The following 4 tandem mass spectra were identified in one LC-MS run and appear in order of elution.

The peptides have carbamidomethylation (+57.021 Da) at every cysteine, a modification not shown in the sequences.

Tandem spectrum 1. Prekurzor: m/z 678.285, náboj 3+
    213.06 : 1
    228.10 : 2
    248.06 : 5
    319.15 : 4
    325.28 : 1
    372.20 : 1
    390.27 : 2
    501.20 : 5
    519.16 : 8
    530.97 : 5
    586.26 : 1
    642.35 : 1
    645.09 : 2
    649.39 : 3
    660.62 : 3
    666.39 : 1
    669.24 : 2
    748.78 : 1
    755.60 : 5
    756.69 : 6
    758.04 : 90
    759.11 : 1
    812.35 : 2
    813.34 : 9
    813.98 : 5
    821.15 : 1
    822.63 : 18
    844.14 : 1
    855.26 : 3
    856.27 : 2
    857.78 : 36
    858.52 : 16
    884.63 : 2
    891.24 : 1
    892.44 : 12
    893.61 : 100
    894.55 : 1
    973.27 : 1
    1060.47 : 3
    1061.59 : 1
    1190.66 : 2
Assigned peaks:
1060.47  y10
530.97  y10(2+)
645.09  y12(2+)
758.04  y14(2+)
822.63  y15(2+)
857.78  y16(2+)
893.61  y17(2+)
649.39  y18(3+)
248.06  b2
319.15  b3
390.27  b4
519.16  b5
813.34  y15-H2O(2+)
884.63  y17-H2O(2+)
501.20  b5-H2O
1061.59  y10 13C
Proposed peptide: SCAAEPEVEPEAHEGDGDK[+6.0201] (good)

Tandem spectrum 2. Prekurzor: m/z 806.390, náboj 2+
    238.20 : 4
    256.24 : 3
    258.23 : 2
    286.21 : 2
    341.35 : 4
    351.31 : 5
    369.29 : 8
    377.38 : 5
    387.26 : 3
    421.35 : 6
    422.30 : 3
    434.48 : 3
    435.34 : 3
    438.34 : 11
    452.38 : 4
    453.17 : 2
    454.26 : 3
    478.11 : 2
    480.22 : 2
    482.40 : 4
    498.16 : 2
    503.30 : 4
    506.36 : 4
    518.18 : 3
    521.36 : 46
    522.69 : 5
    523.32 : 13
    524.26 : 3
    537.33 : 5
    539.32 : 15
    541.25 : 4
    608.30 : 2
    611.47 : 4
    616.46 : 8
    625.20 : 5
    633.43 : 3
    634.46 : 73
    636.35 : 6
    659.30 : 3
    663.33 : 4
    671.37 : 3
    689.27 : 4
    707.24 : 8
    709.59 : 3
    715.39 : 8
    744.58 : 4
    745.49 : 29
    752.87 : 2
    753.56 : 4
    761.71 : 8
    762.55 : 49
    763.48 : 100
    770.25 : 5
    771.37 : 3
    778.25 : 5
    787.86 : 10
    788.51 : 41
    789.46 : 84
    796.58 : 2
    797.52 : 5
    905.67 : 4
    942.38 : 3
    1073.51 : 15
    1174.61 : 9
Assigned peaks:
341.35  y2
438.34  y3
539.32  y4
709.59  y6
905.67  y8
521.36  b4
636.35  b5
707.24  b6
1073.51  b10
1174.61  b11
634.46  y5-H2O
503.30  b4-H2O
689.27  b6-H2O
942.38  b9-H2O
608.30  a5
788.51  b7-H2O or y7-H2O
Proposed peptide: VYEEDAVPGLTPCR[+6.0201] (firm)

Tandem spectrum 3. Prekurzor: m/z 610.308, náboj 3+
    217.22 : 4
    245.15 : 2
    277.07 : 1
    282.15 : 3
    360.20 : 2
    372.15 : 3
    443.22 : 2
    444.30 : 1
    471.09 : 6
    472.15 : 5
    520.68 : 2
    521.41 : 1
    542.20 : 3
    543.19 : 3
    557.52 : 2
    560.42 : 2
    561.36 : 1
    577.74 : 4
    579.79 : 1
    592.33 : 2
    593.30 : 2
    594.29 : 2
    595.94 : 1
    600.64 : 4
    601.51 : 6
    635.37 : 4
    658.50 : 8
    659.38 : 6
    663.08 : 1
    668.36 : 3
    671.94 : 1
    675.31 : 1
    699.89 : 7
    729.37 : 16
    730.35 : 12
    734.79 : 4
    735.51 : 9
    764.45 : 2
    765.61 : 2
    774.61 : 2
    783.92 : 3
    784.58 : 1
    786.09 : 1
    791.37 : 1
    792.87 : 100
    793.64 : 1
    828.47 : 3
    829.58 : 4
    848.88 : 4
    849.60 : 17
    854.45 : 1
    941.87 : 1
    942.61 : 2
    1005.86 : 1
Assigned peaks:
282.15  y2
828.47  y7
577.74  y10(2+)
635.37  y11(2+)
699.89  y12(2+)
735.51  y13(2+)
792.87  y14(2+)
849.60  y15(2+)
245.15  b2
560.42  b5
668.36  b12(2+)
783.92  y14-H2O(2+)
542.20  b5-H2O
217.22  a2
Proposed peptide: MLDAEDIVNTAR[+6.0201]PDEK[+6.0201] (firm)

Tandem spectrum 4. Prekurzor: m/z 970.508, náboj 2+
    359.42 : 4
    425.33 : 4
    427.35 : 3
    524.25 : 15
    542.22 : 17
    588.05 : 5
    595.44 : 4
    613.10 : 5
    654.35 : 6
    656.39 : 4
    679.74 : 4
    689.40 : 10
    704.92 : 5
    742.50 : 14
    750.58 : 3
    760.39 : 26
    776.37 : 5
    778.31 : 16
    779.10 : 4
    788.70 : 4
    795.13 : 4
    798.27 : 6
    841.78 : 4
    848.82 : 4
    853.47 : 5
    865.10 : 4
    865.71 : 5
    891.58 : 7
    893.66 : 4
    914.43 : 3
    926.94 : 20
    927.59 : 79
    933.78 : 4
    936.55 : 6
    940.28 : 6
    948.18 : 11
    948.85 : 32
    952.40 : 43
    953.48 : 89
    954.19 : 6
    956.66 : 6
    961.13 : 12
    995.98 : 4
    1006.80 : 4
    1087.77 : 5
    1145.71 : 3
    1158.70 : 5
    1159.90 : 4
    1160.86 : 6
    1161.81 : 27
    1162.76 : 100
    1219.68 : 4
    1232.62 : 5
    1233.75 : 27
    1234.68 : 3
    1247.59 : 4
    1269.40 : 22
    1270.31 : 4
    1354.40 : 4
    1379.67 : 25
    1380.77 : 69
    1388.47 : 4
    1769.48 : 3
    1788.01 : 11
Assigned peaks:
654.35  y6
853.47  y8
1162.76  y11
1233.75  y12
1380.77  y13
778.31  b7
1087.77  b10
1788.01  b17
524.25  y10-H2O(2+)
1145.71  y11-NH3
542.22  b5-H2O
689.40  b6-H2O
760.39  b7-H2O
956.66  b9-H2O
750.58  a7
1234.68  y12 13C
Proposed peptide: ETETVFAPVIQAGMEALK[+6.0201] (good)

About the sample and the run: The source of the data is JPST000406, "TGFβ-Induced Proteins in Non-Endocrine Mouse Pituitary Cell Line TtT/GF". Species of origin: Mus musculus. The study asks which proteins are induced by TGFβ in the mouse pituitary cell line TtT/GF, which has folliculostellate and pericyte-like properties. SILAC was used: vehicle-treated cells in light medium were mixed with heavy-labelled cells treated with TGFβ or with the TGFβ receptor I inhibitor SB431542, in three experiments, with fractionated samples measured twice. Conditions of this sample: strain: TtT/GF; material: cultured cells; silac mix: vehicle (light) and TGFβ (heavy); fraction: fraction 2. Proteins were proteolysed with trypsin. MS used: LTQ Orbitrap. Fragment m/z values are accurate only to about 0.5.